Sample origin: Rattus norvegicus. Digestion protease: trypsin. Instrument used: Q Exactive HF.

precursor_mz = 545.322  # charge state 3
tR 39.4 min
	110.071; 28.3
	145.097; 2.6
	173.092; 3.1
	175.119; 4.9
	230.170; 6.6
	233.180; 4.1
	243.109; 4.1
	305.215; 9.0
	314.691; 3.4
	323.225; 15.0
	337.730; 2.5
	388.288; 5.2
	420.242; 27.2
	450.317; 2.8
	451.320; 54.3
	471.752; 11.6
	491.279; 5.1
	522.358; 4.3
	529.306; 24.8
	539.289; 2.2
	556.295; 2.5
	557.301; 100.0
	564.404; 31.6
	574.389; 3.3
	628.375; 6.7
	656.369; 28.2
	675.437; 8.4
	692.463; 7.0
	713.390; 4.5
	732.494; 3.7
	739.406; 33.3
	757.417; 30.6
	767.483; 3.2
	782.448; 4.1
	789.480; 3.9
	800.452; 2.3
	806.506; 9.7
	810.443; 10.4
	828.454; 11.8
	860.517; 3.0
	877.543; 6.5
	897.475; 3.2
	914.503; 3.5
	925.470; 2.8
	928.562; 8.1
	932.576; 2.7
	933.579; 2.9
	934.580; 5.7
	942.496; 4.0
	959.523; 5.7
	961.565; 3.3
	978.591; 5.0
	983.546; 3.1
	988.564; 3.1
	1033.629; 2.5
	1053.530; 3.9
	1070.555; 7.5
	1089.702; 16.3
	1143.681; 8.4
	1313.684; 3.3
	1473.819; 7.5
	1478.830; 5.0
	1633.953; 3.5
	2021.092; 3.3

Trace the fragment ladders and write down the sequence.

Taking the precursor at m/z 545.322 with its charge of 3+, we get a neutral mass of 1632.944 Da.

We read the y series from the C-terminus, starting from water plus a proton (19.018):
y1 451.320: +432.302 = K(+304.21)
y2 564.404: +113.084 = L/I
y3 692.463: +128.059 = Q
y4 806.506: +114.043 = N
y5 877.543: +71.037 = A
y6 978.591: +101.048 = T
What is left from the last y ion to MH+: 655.36 = residues not identified by this step

b ladder as read from the N-terminus, with a proton (1.007) as the base:
b1 420.242: +419.235 = D with the terminal +304.21
b2 557.301: +137.059 = H
b3 656.369: +99.068 = V
b4 757.417: +101.048 = T
b5 828.454: +71.037 = A
b6 942.496: +114.042 = N
b7 1070.555: +128.059 = Q
What is left from the last b ion to MH+ less water: 545.39 = a gap (could be K(+304.21) + L/I, in either order)

The match is the peptide [TMTpro]-DHVTANQLK[TMTpro]. Its calculated mass is 1632.944 Da. Note that the steps do not separate L from I.

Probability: 0.99
Assigned peaks: y1 = 451.320; y2 = 564.404; y3 = 692.463; y4 = 806.506; y5 = 877.543; y6 = 978.591; b1 = 420.242; b2 = 557.301; b3 = 656.369; b4 = 757.417; b5 = 828.454; b6 = 942.496; b6²⁺ = 471.752; b7 = 1070.555; y3-NH3 = 675.437; y4-NH3 = 789.480; y5-NH3 = 860.517; y6-NH3 = 961.565; b2-H2O = 539.289; b4-H2O = 739.406; b5-H2O = 810.443; b6-NH3 = 925.470; b7-NH3 = 1053.530; a2 = 529.306; a3 = 628.375; a6 = 914.503; precursor = 1633.953; internal-TA-CO = 145.097; internal-TA = 173.092; internal-NQ = 243.109; immonium H = 110.071; tag ion = 305.215